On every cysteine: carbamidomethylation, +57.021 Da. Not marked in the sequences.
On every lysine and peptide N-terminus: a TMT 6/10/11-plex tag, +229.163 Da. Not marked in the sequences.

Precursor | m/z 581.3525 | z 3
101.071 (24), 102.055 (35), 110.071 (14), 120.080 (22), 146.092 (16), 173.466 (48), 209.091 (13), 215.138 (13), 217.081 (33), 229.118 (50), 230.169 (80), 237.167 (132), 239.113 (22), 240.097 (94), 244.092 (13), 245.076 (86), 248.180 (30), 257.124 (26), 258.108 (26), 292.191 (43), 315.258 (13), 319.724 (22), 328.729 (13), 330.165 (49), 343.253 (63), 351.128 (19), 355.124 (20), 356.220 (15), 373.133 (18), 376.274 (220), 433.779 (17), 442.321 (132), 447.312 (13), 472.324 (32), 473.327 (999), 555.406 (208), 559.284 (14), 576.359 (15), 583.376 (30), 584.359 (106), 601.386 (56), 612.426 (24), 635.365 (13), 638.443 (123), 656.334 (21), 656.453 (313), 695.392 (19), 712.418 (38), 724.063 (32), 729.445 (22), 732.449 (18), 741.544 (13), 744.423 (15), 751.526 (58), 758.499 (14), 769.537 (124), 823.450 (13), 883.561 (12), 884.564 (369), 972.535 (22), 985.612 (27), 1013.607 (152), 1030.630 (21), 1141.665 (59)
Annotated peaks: 101.071 = imm Q, 102.055 = imm E, 215.138 = int LT, 217.081 = int DE-CO, 229.118 = int LD, 230.169 = intact tag, 237.167 = y2++, 240.097 = int EQ-H2O, 245.076 = int DE, 257.124 = int QQ, 258.108 = int EQ, 315.258 = a1, 330.165 = int TLD, 343.253 = b1, 355.124 = int DEQ-H2O, 373.133 = int DEQ, 376.274 = y1, 442.321 = b2, 473.327 = y2, 555.406 = b3, 583.376 = y3-H2O, 584.359 = y3-NH3, 601.386 = y3, 638.443 = b4-H2O, 656.453 = b4, 712.418 = y4-NH3, 729.445 = y4, 741.544 = a5, 751.526 = b5-H2O, 769.537 = b5, 884.564 = b6, 985.612 = a7, 1013.607 = b7, 1141.665 = b8
Sequence: LVLTLDEQQPK
Confidence: 99%
Mods: only the fixed ones
Calculated mass: 1741.0391 Da
Error: -2.0 ppm
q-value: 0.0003
Protein match: Mating factor A secretion protein STE6-like protein (CTHT_0039760, G0S4D2)
Residues: 37-47
Taxon: Chaetomium thermophilum
Measured neutral mass: 1741.036 Da

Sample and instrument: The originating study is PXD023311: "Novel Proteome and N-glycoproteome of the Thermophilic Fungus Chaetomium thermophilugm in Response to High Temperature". Sample organism: Thermochaetoides thermophila. Recorded for this sample: strain: CGMCC 3.17990; material: mycelium; medium: CCM medium; time: 3 days growth; temperature: 30, 50 and 55 °C mixed in one TMT set; fraction: 4. Digestion of the proteins employed trypsin. MS/MS on Q Exactive Plus, fragmentation by HCD.